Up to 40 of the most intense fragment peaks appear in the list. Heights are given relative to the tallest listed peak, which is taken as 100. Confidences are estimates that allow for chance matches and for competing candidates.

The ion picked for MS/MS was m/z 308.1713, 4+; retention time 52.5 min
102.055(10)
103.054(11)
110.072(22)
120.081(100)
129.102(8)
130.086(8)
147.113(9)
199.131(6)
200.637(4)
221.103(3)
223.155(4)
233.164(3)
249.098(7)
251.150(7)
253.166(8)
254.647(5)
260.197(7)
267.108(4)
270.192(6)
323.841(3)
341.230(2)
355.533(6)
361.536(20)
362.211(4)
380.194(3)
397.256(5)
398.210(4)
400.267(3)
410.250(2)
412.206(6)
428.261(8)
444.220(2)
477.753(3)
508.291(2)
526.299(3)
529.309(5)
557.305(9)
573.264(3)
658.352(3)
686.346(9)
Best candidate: FLRASEEHLK, probability 0.99
PTMs: none; Chemical formula: C55H88N16O16; Monoisotopic mass: 1228.6564 Da; Matched intensity: 75%; Cleavages seen: 6 of 9; Source protein: Nucleoside diphosphate kinase B (NME2, P22392); Residues: 40-49; Protein's organism: Homo sapiens; Measured neutral mass: 1228.656 Da; Order taken from the database: R3-E6
Ions assigned:
102.055 immonium E
110.072 immonium H
120.081 immonium F
129.102 y1-H2O
130.086 y1-NH3
147.113 y1
199.131 y3++
223.155 internal HL-CO
233.164 a2
249.098 internal EH-H2O
251.150 internal HL
254.647 y4-H2O++
260.197 y2
267.108 internal EH
270.192 internal LR
323.841 y8+++
341.230 internal LRA
361.536 y9+++
380.194 internal EHL
397.256 y3
428.261 internal LRAS
444.220 internal RASE
508.291 y4-H2O
526.299 y4

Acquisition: Sample organism: Homo sapiens. The sample: material: colorectal tissue, microdissected cells (FFPE); clinical group: cancer. Enzymatic digestion was performed using trypsin. The data were collected using HCD fragmentation.